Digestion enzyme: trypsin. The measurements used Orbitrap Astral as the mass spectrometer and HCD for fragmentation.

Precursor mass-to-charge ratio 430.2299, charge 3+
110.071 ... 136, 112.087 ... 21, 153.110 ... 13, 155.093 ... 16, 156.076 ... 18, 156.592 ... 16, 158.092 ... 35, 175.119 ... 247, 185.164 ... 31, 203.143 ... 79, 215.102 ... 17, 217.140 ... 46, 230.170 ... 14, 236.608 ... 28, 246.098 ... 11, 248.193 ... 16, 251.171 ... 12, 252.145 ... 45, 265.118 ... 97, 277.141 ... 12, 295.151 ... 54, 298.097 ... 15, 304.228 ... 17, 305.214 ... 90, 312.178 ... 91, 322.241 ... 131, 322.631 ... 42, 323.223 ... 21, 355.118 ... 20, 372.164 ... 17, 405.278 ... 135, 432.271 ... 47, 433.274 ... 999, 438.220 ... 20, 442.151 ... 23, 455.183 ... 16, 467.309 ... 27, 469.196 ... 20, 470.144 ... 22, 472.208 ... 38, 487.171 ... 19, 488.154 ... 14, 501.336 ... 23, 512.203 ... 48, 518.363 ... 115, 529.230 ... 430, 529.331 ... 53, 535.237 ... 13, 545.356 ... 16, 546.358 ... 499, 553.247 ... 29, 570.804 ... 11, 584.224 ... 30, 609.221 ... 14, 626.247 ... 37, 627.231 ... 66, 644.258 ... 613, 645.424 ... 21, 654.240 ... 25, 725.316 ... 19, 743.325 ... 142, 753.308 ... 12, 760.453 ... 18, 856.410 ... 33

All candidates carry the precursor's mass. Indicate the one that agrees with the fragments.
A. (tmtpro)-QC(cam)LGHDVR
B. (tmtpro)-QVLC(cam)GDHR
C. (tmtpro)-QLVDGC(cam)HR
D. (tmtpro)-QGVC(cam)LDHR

(tmtpro)-QLVDGC(cam)HR, candidate C. Count of matched b and y ions: 3 for A, 8 for B, 16 for C and 5 for D.

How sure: 99%
Annotation: y1+ 175.119; y2+ 312.178; y2++ 156.592; y3+ 472.208; y3++ 236.608; y4+ 529.230; y4++ 265.118; y5+ 644.258; y5++ 322.631; y6+ 743.325; y6++ 372.164; y7+ 856.410; b1+ 433.274; b2+ 546.358; b3+ 645.424; b4+ 760.453; y1-NH3+ 158.092; y2-NH3+ 295.151; y3-NH3+ 455.183; y4-NH3+ 512.203; y5-H2O+ 626.247; y5-NH3+ 627.231; y6-H2O+ 725.316; b2-NH3+ 529.331; a1+ 405.278; a2+ 518.363; VD internal 215.102; C(cam)H internal 298.097; GC(cam)H internal 355.118; DGC(cam)H internal 470.144; H immonium 110.071; R-NH3 immonium 112.087; whole tag 305.214